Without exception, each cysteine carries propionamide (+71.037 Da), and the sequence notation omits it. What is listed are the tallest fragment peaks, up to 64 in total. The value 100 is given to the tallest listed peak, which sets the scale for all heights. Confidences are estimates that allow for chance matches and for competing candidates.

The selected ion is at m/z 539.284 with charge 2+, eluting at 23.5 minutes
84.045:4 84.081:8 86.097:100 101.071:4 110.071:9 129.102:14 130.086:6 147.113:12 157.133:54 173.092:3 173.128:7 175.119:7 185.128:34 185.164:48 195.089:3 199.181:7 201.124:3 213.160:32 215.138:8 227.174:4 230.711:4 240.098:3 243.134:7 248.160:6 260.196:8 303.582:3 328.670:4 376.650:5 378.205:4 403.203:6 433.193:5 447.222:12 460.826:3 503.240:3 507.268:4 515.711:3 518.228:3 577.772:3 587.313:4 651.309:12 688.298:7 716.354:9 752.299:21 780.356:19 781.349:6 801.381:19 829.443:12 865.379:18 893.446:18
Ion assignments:
- 147.113: y1
- 248.160: y2
- 651.309: y5
- 780.356: y6
- 893.446: y7
- 447.222: y7^2+
- 185.128: b2
- 129.102: y1-18
- 130.086: y1-17
- 587.313: y5-64
- 716.354: y6-64
- 829.443: y7-64
- 157.133: a2
- 199.181: internal LL-28
- 215.138: internal LE-28
- 227.174: internal LL
- 243.134: internal LE
- 518.228: internal LEM[Oxidation]Q
- 84.045: Imm-E-18
- 84.081: Imm-K-17
- 86.097: Imm-L/I
- 101.071: Imm-Q
Proposed peptide: ALLEM[Oxidation]QQTK
Confidence in the match: 99%
Calculated mass: 1076.5536 Da | Cleavages seen: 5 of 8 | Source protein: Fibrinogen alpha chain (FGA, P02672) | Location: 253-261 | Protein's organism: Bos taurus | Residues whose order the peaks leave open: A1-L2, M5-Q7

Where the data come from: Organism of origin: Bos taurus. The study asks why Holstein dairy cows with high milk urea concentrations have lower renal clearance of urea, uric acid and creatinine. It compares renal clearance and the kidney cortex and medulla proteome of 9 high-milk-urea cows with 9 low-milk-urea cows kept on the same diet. Recorded for this sample: strain: German Holstein; material: kidney cortex and medulla; medium: total mixed ration, 15% crude protein. For digestion, trypsin was used. What were the spectra measured on? Q Exactive HF.